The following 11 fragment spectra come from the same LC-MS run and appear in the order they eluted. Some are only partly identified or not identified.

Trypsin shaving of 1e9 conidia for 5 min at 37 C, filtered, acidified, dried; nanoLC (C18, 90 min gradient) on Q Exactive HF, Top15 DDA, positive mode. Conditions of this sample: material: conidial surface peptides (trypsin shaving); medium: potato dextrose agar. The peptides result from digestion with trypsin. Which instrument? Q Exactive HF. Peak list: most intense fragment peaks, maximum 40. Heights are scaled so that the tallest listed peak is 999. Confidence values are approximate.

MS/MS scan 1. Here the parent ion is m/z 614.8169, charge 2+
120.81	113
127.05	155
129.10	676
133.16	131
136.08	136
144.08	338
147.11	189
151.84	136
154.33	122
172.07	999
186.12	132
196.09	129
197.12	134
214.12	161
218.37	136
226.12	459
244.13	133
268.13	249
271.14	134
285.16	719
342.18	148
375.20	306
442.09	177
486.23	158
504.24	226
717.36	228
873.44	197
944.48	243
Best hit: NGLAGVNVENNK - 99%
Share of listed intensity explained: 74%; Bonds covered: 7 of 11; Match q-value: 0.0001; Protein: Uncharacterized protein (AFUA_4G09310, Q4WPH8)
Fragment assignments: 129.10 (y1-H2O); 144.08 (a2); 147.11 (y1); 172.07 (b2); 186.12 (internal VN-CO); 214.12 (internal VN); 244.13 (y2-NH3); 268.13 (b3-NH3); 271.14 (internal GVN); 285.16 (b3); 342.18 (internal AGVN); 375.20 (y3); 486.23 (y4-H2O); 504.24 (y4); 717.36 (y6); 873.44 (y8); 944.48 (y9)

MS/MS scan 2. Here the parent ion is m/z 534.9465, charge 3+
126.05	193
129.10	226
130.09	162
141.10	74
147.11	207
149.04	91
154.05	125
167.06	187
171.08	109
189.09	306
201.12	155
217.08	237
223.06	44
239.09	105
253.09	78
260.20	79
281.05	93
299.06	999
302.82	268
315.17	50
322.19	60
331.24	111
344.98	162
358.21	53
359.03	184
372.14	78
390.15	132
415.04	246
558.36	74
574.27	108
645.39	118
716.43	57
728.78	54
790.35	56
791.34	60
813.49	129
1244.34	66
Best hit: SEALHHDPASGGIALK - 99%
Share of listed intensity explained: 36%; Bonds covered: 8 of 15; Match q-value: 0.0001; Protein: BYS1 domain protein, putative (AFUA_5G01990, Q4WE72)
Fragment assignments: 129.10 (y1-H2O); 130.09 (y1-NH3); 147.11 (y1); 189.09 (a2); 217.08 (b2); 260.20 (y2); 315.17 (internal SGGI); 322.19 (internal ALH); 331.24 (y3); 390.15 (internal HHD); 558.36 (y6); 645.39 (y7); 716.43 (y8); 790.35 (b7); 813.49 (y9)

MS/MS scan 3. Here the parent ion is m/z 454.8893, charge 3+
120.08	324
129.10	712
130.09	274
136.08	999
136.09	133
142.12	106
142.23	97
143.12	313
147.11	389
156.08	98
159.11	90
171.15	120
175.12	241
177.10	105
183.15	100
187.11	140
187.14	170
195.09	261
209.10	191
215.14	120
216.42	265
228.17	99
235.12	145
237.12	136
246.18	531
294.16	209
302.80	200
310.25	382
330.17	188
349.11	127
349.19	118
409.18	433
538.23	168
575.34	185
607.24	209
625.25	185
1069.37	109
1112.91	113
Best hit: HGVDESYTLDVK - 99%
Share of listed intensity explained: 58%; Bonds covered: 8 of 11; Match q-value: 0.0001
Fragment assignments: 129.10 (y1-H2O); 130.09 (y1-NH3); 136.08 (Imm-Y); 147.11 (y1); 187.14 (internal TL-CO); 195.09 (b2); 215.14 (internal TL); 228.17 (y2-H2O); 246.18 (y2); 294.16 (b3); 330.17 (internal TLD); 409.18 (b4); 538.23 (b5); 575.34 (y5); 607.24 (b6-H2O); 625.25 (b6)

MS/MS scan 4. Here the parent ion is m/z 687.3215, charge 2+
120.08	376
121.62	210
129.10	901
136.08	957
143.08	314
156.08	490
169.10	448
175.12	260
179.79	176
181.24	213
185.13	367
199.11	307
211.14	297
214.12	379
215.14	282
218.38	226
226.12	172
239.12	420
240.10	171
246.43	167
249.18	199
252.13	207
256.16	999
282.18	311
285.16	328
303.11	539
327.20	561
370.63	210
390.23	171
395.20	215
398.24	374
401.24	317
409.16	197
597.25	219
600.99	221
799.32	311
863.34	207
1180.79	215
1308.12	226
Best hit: AAIAALSDSDGVM[+15.9949]H - 80%
Fragment assignments: 143.08 (b2); 156.08 (y1); 239.12 (y2-CH4SO); 256.16 (b3); 303.11 (y2); 327.20 (b4); 395.20 (y4-CH4SO); 398.24 (b5); 799.32 (y8-CH4SO)

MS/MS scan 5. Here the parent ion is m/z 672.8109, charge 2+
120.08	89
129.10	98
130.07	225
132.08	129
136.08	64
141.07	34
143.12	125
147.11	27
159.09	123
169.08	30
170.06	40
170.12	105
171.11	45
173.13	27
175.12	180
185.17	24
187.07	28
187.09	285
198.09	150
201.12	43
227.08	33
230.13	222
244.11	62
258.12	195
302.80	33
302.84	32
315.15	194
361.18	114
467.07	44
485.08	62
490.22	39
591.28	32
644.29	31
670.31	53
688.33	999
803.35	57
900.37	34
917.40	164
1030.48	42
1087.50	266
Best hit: AWGINDPTEGER - 99%
Share of listed intensity explained: 65%; Bonds covered: 9 of 11; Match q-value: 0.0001
Fragment assignments: 143.12 (internal GI-CO); 159.09 (Imm-W); 171.11 (internal GI); 175.12 (y1); 187.07 (internal EG); 230.13 (a2); 244.11 (internal WG); 258.12 (b2); 315.15 (b3); 361.18 (y3); 490.22 (y4); 591.28 (y5); 670.31 (y6-H2O); 688.33 (y6); 803.35 (y7); 900.37 (y8-NH3); 917.40 (y8); 1030.48 (y9); 1087.50 (y10)

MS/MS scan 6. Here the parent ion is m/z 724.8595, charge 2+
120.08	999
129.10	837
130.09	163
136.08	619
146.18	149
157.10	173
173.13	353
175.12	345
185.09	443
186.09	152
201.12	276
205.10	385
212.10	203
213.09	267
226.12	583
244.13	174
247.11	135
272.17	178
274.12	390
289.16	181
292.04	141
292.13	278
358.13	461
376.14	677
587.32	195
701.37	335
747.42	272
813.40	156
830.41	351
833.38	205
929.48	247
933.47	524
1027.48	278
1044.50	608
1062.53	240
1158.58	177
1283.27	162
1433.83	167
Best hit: FGSIDVENANINR - 99%
Share of listed intensity explained: 38%; Bonds covered: 9 of 12; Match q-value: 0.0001; Protein: Neutral ceramidase (AFUA_1G06470, Q4WJC4)
Fragment assignments: 120.08 (Imm-F); 175.12 (y1); 205.10 (b2); 274.12 (b3-H2O); 289.16 (y2); 292.13 (b3); 587.32 (y5); 701.37 (y6); 813.40 (y7-NH3); 830.41 (y7); 929.48 (y8); 1027.48 (y9-NH3); 1044.50 (y9)

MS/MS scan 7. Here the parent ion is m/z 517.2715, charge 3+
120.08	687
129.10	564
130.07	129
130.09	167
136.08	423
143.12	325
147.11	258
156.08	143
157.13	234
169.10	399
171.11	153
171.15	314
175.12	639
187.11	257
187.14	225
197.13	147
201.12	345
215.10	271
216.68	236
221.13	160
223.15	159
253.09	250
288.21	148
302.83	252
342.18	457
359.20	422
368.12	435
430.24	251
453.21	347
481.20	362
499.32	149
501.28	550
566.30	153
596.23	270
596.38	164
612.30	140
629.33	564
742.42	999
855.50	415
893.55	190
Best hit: VDIDDHILQAAPSR - 99%
Share of listed intensity explained: 45%; Bonds covered: 8 of 13; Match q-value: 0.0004; Protein: GPI anchored protein, putative (AFUB_066710, B0Y6F1)
Fragment assignments: 175.12 (y1); 187.11 (a2); 215.10 (b2); 342.18 (y3-NH3); 359.20 (y3); 368.12 (internal DDH); 430.24 (y4); 481.20 (internal IDDH); 501.28 (y5); 612.30 (y6-NH3); 629.33 (y6); 742.42 (y7); 855.50 (y8)

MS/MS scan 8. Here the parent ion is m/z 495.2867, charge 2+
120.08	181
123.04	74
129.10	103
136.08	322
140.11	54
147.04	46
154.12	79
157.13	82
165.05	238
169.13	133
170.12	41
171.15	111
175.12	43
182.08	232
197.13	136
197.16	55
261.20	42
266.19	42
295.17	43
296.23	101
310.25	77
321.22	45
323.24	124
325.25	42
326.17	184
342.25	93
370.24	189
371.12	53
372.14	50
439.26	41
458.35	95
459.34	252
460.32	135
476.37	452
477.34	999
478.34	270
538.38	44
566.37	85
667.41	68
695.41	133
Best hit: KAGIPVELY - 99%
Share of listed intensity explained: 21%; Bonds covered: 4 of 8; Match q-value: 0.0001
Fragment assignments: 136.08 (Imm-Y); 182.08 (y1); 295.17 (y2); 342.25 (a4); 370.24 (b4); 566.37 (b6); 667.41 (a7); 695.41 (b7)

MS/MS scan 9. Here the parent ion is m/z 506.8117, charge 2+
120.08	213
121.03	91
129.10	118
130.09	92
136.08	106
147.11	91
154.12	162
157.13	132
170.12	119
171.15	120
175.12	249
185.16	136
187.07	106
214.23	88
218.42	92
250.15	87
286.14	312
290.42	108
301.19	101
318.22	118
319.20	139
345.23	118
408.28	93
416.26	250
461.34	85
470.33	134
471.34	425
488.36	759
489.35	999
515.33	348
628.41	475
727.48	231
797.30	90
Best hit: ADVVLVAIGR - 99%
Share of listed intensity explained: 31%; Bonds covered: 7 of 9; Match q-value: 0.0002
Fragment assignments: 175.12 (y1); 187.07 (b2); 286.14 (b3); 345.23 (y3); 416.26 (y4); 515.33 (y5); 628.41 (y6); 727.48 (y7)

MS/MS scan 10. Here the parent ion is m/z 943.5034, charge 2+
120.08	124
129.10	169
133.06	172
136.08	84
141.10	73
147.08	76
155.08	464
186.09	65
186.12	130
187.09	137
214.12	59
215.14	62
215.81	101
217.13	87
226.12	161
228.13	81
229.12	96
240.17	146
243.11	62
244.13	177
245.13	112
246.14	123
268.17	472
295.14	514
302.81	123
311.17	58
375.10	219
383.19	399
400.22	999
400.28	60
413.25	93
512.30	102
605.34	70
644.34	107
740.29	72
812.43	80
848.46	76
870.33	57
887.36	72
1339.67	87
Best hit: GKNIVIATGSEATPFPGLN - 85%
Share of listed intensity explained: 45%; Bonds covered: 6 of 18; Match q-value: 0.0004; Protein: Dihydrolipoyl dehydrogenase (AFUA_2G02100, Q4WIE8)
Fragment assignments: 120.08 (Imm-F); 133.06 (y1); 186.12 (b2); 228.13 (y2-H2O); 229.12 (y2-NH3); 246.14 (y2); 268.17 (internal PGL); 383.19 (y4-NH3); 400.22 (y4); 413.25 (b4); 644.34 (y6); 812.43 (b17-NH3²⁺)

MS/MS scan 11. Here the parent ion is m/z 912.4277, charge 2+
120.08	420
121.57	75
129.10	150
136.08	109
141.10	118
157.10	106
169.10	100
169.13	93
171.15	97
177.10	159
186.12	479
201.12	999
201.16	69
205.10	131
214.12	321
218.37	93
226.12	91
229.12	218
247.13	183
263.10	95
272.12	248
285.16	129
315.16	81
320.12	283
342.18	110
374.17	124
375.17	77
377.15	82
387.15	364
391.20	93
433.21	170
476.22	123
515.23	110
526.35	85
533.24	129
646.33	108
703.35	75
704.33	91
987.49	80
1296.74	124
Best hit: NVATM[+15.9949]INNLGFDGVDID - 90%
Share of listed intensity explained: 54%; Bonds covered: 6 of 16; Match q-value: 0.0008
Fragment assignments: 120.08 (Imm-F); 186.12 (a2); 214.12 (b2); 229.12 (y2-H2O); 247.13 (y2); 272.12 (internal DGV); 285.16 (b3); 320.12 (internal GFD); 342.18 (internal INN); 375.17 (internal M[+15.9949]IN); 377.15 (internal GFDG); 387.15 (internal DGVD); 433.21 (internal ATM[+15.9949]I); 476.22 (internal TM[+15.9949]IN); 515.23 (b5-H2O); 533.24 (b5); 646.33 (b6); 987.49 (b9)